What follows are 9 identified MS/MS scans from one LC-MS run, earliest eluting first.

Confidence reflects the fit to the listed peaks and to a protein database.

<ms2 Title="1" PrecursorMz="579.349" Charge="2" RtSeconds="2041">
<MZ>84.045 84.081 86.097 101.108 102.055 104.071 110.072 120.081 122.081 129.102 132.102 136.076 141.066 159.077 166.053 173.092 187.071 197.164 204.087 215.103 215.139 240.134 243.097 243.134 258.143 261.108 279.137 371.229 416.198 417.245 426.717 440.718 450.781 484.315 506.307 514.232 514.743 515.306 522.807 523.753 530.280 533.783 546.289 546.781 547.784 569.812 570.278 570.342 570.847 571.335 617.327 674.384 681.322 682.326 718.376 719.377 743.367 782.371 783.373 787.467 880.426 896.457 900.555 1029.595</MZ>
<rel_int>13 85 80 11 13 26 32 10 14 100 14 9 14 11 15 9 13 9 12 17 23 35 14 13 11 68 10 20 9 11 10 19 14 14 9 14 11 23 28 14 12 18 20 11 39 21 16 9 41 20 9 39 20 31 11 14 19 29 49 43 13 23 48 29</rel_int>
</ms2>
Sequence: KEILKEREL [99%]
Modified residues: none
Intensity explained: 37%
Bonds covered: 7 of 8
Source protein: Tyrosine--tRNA ligase, cytoplasmic (YARS1, P54577)
Location: 28-36
Precursor neutral mass: 1156.683 Da
Order not shown by the fragments: R7-E8
Assigned peaks: 132.102 (y1), 417.245 (y3), 546.289 (y4), 674.384 (y5), 787.467 (y6), 900.555 (y7), 450.781 (y7^2), 1029.595 (y8), 515.306 (y8^2), 258.143 (b2), 371.229 (b3), 484.315 (b4), 243.134 (y2-H2O), 240.134 (b2-H2O), 101.108 (a1), 570.342 (p-H2O^2), 84.045 (immonium E-H2O), 84.081 (immonium K-NH3), 86.097 (immonium L/I), 102.055 (immonium E)

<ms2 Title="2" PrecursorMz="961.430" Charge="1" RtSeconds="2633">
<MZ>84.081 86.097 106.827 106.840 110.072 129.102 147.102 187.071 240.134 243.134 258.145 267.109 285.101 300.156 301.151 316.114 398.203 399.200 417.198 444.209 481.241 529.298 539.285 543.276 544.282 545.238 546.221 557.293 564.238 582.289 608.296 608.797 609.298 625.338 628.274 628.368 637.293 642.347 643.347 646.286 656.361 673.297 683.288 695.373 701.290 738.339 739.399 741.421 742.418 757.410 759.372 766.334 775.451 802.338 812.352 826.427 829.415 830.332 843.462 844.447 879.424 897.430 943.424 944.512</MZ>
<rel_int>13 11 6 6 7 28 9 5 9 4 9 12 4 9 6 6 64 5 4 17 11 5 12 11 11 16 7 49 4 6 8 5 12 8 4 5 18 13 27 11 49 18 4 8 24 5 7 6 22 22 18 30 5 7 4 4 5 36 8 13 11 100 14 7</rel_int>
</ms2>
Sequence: SDLTM[Oxidation]HEL [99%]
Modified residues: oxidation on M5
Intensity explained: 47%
Bonds covered: 6 of 7
Source protein: Transcription elongation factor SPT5 (SUPT5H, O00267)
Location: 504-511
Precursor neutral mass: 960.423 Da
Order not shown by the fragments: S1-D2
Assigned peaks: 398.203 (y3), 545.238 (y4), 646.286 (y5), 759.372 (y6), 417.198 (b4), 564.238 (b5), 701.290 (b6), 830.332 (b7), 243.134 (y2-H2O), 481.241 (y4-CH4SO), 582.289 (y5-CH4SO), 628.274 (y5-H2O), 695.373 (y6-CH4SO), 546.221 (b5-H2O), 637.293 (b6-CH4SO), 683.288 (b6-H2O), 766.334 (b7-CH4SO), 673.297 (a6), 802.338 (a7), 897.430 (p-CH4SO), 943.424 (p-H2O), 86.097 (immonium L/I), 110.072 (immonium H)

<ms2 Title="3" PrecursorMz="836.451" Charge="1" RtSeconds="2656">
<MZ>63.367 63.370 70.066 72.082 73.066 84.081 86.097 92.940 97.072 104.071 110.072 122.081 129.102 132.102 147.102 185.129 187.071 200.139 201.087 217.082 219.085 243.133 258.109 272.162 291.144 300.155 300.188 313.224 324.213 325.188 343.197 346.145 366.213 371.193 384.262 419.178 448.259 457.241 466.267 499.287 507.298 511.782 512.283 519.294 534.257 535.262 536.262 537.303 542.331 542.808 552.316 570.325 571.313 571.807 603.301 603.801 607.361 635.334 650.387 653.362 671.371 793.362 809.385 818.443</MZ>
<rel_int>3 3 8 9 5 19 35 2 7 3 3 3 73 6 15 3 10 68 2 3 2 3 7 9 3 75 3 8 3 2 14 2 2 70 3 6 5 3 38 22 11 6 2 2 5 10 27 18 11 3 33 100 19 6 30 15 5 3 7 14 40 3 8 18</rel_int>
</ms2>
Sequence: GEIAKATF [99%]
Modified residues: none
Intensity explained: 65%
Bonds covered: 6 of 7
Source protein: Clathrin interactor 1 (CLINT1, Q14677)
Location: 45-52
Precursor neutral mass: 835.444 Da
Order not shown by the fragments: G1-E2
Assigned peaks: 466.267 (y4), 537.303 (y5), 650.387 (y6), 187.071 (b2), 300.155 (b3), 371.193 (b4), 499.287 (b5), 570.325 (b6), 671.371 (b7), 448.259 (y4-H2O), 519.294 (y5-H2O), 552.316 (b6-H2O), 653.362 (b7-H2O), 272.162 (a3), 343.197 (a4), 542.331 (a6), 818.443 (p-H2O), 185.129 (internal IA), 200.139 (internal AK), 243.133 (internal EI), 313.224 (internal IAK), 384.262 (internal IAKA), 84.081 (immonium K-NH3), 86.097 (immonium L/I)

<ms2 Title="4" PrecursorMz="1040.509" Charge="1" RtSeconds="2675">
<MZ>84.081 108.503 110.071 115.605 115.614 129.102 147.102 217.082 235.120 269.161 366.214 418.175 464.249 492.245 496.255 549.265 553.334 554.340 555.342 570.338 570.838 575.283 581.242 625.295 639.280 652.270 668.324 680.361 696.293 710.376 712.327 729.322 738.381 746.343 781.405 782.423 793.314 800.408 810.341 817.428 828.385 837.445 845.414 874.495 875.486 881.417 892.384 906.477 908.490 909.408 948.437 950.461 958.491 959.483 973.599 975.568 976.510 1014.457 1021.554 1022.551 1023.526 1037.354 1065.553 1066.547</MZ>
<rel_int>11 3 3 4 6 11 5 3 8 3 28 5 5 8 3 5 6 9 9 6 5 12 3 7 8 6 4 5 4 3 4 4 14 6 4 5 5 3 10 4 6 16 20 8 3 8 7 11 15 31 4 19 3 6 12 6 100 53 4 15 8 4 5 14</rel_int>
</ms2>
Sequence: KEAYM[Oxidation]GNVL [90%]
Modified residues: oxidation on M5
Intensity explained: 38%
Bonds covered: 6 of 8
Source protein: Acetyl-CoA acetyltransferase, mitochondrial (ACAT1, P24752)
Location: 87-95
Precursor neutral mass: 1039.502 Da
Order not shown by the fragments: K1-A3
Assigned peaks: 549.265 (y5), 712.327 (y6), 492.245 (b4), 639.280 (b5), 696.293 (b6), 810.341 (b7), 909.408 (b8), 575.283 (b5-CH4SO), 746.343 (b7-CH4SO), 793.314 (b7-NH3), 845.414 (b8-CH4SO), 892.384 (b8-NH3), 464.249 (a4), 881.417 (a8), 976.510 (p-CH4SO), 84.081 (immonium K-NH3)

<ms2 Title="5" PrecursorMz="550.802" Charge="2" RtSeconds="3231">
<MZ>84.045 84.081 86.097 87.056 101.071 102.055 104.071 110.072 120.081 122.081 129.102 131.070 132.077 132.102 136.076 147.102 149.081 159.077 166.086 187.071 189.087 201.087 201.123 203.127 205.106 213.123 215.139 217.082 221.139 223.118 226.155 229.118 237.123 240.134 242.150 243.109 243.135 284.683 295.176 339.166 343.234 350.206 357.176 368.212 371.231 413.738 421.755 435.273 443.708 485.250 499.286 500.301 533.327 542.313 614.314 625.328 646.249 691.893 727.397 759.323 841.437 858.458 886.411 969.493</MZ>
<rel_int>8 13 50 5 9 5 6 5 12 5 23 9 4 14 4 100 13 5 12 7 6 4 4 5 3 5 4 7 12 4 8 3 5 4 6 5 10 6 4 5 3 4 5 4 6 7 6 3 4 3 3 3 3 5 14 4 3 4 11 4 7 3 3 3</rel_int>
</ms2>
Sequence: KEIQDINQL [99%]
Modified residues: none
Intensity explained: 34%
Bonds covered: 6 of 8
Source protein: snRNA-activating protein complex subunit 4 (SNAPC4, Q5SXM2)
Location: 240-248
Precursor neutral mass: 1099.589 Da
Order not shown by the fragments: K1-I3
Assigned peaks: 132.102 (y1), 371.231 (b3), 499.286 (b4), 614.314 (b5), 727.397 (b6), 841.437 (b7), 969.493 (b8), 485.250 (b8^2), 242.150 (y2-H2O), 243.135 (y2-NH3), 357.176 (y3-NH3), 240.134 (b2-H2O), 343.234 (a3), 84.045 (immonium E-H2O), 84.081 (immonium K-NH3), 86.097 (immonium L/I), 87.056 (immonium N), 101.071 (immonium Q), 102.055 (immonium E)

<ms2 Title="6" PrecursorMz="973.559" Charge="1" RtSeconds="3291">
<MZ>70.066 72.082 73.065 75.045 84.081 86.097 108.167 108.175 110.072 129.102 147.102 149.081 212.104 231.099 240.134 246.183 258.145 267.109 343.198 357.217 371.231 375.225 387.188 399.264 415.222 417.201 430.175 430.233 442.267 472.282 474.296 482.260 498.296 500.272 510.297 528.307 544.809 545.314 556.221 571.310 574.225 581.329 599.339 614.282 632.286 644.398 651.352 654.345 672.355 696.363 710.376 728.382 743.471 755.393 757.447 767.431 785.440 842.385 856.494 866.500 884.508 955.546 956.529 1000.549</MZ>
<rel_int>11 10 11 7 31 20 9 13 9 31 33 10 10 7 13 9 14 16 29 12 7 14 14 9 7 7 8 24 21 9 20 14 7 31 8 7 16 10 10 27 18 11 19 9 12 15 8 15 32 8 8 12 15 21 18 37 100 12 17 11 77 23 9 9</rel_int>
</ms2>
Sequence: TEVGLVEKV [99%]
Modified residues: none
Intensity explained: 29%
Bonds covered: 7 of 8
Source protein: Lipopolysaccharide-responsive and beige-like anchor protein (LRBA, P50851)
Location: 129-137
Precursor neutral mass: 972.552 Da
Order not shown by the fragments: T1-E2
Assigned peaks: 246.183 (y2), 375.225 (y3), 474.296 (y4), 644.398 (y6), 743.471 (y7), 231.099 (b2), 387.188 (b4), 500.272 (b5), 599.339 (b6), 728.382 (b7), 856.494 (b8), 357.217 (y3-H2O), 482.260 (b5-H2O), 581.329 (b6-H2O), 710.376 (b7-H2O), 955.546 (p-H2O), 956.529 (p-NH3), 72.082 (immonium V), 84.081 (immonium K-NH3), 86.097 (immonium L/I)

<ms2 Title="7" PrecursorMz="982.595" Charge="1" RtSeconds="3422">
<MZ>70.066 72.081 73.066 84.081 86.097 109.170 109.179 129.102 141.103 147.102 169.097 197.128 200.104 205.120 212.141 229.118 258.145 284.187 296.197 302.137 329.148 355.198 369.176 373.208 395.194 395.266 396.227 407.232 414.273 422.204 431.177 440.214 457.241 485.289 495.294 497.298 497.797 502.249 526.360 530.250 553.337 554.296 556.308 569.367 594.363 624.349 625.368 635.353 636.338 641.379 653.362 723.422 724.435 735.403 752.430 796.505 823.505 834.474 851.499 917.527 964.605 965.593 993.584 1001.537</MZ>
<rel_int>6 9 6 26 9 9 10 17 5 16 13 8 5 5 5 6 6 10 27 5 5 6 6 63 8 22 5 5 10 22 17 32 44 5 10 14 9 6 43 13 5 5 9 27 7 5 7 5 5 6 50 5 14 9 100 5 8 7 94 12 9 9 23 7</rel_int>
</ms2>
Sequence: KEAQPVVVI [99%]
Modified residues: none
Intensity explained: 56%
Bonds covered: 6 of 8
Source protein: Cytoplasmic tRNA 2-thiolation protein 2 (CTU2, Q2VPK5)
Location: 32-40
Precursor neutral mass: 981.588 Da
Order not shown by the fragments: K1-E2, A3-Q4
Assigned peaks: 526.360 (y5), 258.145 (b2), 457.241 (b4), 554.296 (b5), 653.362 (b6), 752.430 (b7), 851.499 (b8), 440.214 (b4-NH3), 635.353 (b6-H2O), 636.338 (b6-NH3), 735.403 (b7-NH3), 834.474 (b8-NH3), 625.368 (a6), 724.435 (a7), 823.505 (a8), 197.128 (internal PV), 200.104 (internal AQ), 296.197 (internal PVV), 329.148 (internal EAQ), 395.266 (internal PVVV), 396.227 (internal AQPV), 70.066 (immonium P), 72.081 (immonium V), 84.081 (immonium K-NH3), 86.097 (immonium L/I)

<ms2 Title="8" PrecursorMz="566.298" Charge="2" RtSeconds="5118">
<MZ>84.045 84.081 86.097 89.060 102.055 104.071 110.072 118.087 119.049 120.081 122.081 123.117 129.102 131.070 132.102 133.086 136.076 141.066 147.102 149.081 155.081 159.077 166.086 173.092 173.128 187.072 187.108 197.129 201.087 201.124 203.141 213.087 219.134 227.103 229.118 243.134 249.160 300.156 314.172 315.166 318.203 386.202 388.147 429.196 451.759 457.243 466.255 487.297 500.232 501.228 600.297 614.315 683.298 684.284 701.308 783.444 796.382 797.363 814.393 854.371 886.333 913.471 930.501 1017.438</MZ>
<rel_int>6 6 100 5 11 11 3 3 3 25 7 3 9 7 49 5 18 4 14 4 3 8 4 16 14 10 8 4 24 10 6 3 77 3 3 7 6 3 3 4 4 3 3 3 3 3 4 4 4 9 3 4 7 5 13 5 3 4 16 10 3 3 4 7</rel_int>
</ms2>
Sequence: AEIDASNIVSL [99%]
Modified residues: none
Intensity explained: 65%
Bonds covered: 8 of 10
Source protein: Protein NPAT (NPAT, Q14207)
Location: 730-740
Precursor neutral mass: 1130.581 Da
Order not shown by the fragments: A1-E2, S6-N7
Assigned peaks: 132.102 (y1), 219.134 (y2), 318.203 (y3), 201.087 (b2), 314.172 (b3), 429.196 (b4), 500.232 (b5), 701.308 (b7), 814.393 (b8), 913.471 (b9), 201.124 (y2-H2O), 683.298 (b7-H2O), 684.284 (b7-NH3), 796.382 (b8-H2O), 797.363 (b8-NH3), 173.092 (a2), 141.066 (internal AS-H2O), 159.077 (internal AS), 187.072 (internal DA), 187.108 (internal VS), 229.118 (internal ID), 243.134 (internal EI), 300.156 (internal IDA), 315.166 (internal SNI), 386.202 (internal ASNI), 388.147 (internal DASN), 84.045 (immonium E-H2O), 86.097 (immonium L/I), 102.055 (immonium E)

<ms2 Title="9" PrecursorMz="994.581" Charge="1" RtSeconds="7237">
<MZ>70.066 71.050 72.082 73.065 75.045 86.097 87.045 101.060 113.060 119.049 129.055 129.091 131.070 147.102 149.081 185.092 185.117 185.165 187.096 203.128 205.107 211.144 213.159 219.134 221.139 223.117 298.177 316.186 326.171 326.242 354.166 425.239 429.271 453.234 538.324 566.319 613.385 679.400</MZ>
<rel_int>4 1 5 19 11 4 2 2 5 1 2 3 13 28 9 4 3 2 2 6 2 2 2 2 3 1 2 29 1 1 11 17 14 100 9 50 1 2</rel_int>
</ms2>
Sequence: [Gln->pyro-Glu]-QEIVILPSL [99%]
Modified residues: cyclisation to pyroglutamate on the N-terminus
Intensity explained: 69%
Bonds covered: 5 of 8
Source protein: Spastin (SPAST, Q9UBP0)
Location: 355-363
Precursor neutral mass: 993.574 Da
Order not shown by the fragments: Q1-I3, S8-L9
Assigned peaks: 219.134 (y2), 316.186 (y3), 429.271 (y4), 354.166 (b3), 453.234 (b4), 566.319 (b5), 679.400 (b6), 298.177 (y3-H2O), 326.171 (a3), 425.239 (a4), 538.324 (a5), 185.092 (internal PS), 185.165 (internal IV-CO), 211.144 (internal LP), 213.159 (internal IV), 326.242 (internal IVI), 70.066 (immonium P), 72.082 (immonium V), 86.097 (immonium L/I)

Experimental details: Taxonomy: Homo sapiens. Sample conditions: strain: HMy2.C1R transfected with HLA-B*40:02; material: B lymphoblastoid cells; extract: HLA class I-bound peptides (W6/32 immunoaffinity, acid elution). The spectra come from peptides that were not subjected to protease digestion. Recorded with HCD fragmentation (instrument: Q Exactive).